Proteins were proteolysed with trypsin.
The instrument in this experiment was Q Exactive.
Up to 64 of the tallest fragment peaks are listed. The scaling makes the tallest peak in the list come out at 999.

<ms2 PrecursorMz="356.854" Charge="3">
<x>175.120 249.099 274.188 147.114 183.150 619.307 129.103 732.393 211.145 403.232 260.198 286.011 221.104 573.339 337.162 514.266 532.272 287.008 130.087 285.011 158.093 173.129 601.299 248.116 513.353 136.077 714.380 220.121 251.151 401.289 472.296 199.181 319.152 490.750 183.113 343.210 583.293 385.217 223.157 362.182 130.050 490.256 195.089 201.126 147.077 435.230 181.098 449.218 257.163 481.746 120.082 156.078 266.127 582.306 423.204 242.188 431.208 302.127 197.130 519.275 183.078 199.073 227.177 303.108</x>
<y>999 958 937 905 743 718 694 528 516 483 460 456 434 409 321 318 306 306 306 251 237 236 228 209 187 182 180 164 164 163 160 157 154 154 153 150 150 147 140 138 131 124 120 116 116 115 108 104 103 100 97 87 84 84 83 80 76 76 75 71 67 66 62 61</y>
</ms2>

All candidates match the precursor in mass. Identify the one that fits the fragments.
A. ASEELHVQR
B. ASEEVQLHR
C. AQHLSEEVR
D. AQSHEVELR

Answer: C

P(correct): 0.99
Matched peaks: 175.120 = y1 | 274.188 = y2 | 403.232 = y3 | 532.272 = y4 | 619.307 = y5 | 732.393 = y6 | 435.230 = y7(2+) | 337.162 = b3 | 158.093 = y1-17 | 257.163 = y2-17 | 385.217 = y3-18 | 514.266 = y4-18 | 601.299 = y5-18 | 714.380 = y6-18 | 490.256 = y8-18(2+) | 490.750 = y8-17(2+) | 183.078 = b2-17 | 319.152 = b3-18 | 519.275 = b5-18